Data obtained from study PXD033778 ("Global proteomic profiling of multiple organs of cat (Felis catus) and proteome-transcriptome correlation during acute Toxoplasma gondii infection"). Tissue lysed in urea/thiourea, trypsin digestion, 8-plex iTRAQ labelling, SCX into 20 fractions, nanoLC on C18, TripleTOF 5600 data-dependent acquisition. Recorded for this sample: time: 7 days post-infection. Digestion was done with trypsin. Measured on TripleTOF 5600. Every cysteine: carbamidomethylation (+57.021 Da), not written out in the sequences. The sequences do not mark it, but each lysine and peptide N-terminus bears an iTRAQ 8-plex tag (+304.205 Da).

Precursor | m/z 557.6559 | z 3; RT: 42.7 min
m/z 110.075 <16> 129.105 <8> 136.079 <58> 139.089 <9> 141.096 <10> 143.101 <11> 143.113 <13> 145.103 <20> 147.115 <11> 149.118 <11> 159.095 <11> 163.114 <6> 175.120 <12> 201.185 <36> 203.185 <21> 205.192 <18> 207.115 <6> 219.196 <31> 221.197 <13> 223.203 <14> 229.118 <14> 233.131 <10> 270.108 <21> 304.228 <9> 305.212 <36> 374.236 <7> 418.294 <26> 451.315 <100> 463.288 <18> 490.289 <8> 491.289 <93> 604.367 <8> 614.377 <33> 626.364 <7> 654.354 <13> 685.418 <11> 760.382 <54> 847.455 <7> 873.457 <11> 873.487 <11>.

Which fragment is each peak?
y1 at 451.315, y2 at 614.377, y3 at 685.418, b1 at 491.289, b4 at 760.382, b5 at 873.487, a1 at 463.288, int. DI at 229.118, int. PGD at 270.108, imm. Y at 136.079, imm. W at 159.095, tag ion at 305.212

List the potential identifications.
WPGDILAYK, secure, 99%